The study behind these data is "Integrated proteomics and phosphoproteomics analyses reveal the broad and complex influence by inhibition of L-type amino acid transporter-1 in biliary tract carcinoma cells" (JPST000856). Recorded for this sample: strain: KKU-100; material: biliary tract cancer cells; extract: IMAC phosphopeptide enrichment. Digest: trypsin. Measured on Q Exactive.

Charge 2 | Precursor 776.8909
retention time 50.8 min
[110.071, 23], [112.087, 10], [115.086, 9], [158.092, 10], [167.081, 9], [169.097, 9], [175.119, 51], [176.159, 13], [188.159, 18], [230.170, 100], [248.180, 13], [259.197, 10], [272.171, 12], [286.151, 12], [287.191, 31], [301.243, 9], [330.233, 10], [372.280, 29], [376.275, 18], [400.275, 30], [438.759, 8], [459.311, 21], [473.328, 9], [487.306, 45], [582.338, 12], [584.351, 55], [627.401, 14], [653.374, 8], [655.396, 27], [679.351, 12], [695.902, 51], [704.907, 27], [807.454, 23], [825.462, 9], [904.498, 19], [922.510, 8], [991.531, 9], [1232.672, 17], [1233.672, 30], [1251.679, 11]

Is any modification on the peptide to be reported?
Yes, the peptide bears a TMT 6/10/11-plex tag on the N-terminus, oxidation on M6 and phosphorylation on S7.

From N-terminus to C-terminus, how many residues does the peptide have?
Residues: 12.

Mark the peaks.
- 175.119: y1
- 287.191: b1
- 400.275: b2
- 487.306: b3
- 655.396: b5
- 158.092: y1-NH3
- 286.151: y2-NH3
- 653.374: y6-H3PO4
- 259.197: a1
- 372.280: a2
- 459.311: a3
- 627.401: a5
- 112.087: imm. R-NH3
- 230.170: whole tag

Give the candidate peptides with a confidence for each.
[TMT6plex]-GLSPAM[Oxidation]S[Phospho]PALQR [98%]

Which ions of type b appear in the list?
b1, b2, b3 and b5.

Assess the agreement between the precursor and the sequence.
Calculated m/z 776.8914 implies an error of -0.7 ppm.

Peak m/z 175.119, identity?
The peak at m/z 175.119 belongs to y1, i.e. the last residue (R), charge 1+.